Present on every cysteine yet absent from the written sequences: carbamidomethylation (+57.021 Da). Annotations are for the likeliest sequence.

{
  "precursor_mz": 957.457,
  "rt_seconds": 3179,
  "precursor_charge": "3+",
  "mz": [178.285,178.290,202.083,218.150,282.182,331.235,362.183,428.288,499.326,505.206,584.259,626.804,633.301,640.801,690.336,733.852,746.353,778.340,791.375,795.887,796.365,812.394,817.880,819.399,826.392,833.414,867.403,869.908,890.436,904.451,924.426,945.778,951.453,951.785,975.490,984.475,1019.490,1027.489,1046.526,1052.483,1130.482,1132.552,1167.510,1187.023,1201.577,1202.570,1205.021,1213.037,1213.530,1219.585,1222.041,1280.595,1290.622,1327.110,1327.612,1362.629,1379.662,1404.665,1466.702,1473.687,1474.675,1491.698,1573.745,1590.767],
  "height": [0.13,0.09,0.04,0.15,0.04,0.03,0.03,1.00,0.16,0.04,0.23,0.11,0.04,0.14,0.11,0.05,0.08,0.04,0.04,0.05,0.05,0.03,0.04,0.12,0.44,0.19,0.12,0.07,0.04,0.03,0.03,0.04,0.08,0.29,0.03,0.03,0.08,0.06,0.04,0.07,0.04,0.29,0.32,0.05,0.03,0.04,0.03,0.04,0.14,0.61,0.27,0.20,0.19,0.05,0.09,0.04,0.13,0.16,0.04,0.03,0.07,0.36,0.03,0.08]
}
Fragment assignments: none
Proposed peptides: no confident match

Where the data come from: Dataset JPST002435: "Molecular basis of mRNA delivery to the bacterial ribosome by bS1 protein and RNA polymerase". Source species: Escherichia coli. Whole-cell cross-linking of E. coli, RpoB pull-down, digestion, peptide size-exclusion chromatography fractionation; LC-MS/MS on Orbitrap Fusion Lumos. Conditions of this sample: fraction: peptide SEC fraction 7. Digest: trypsin. Setup: Orbitrap Fusion Lumos, HCD.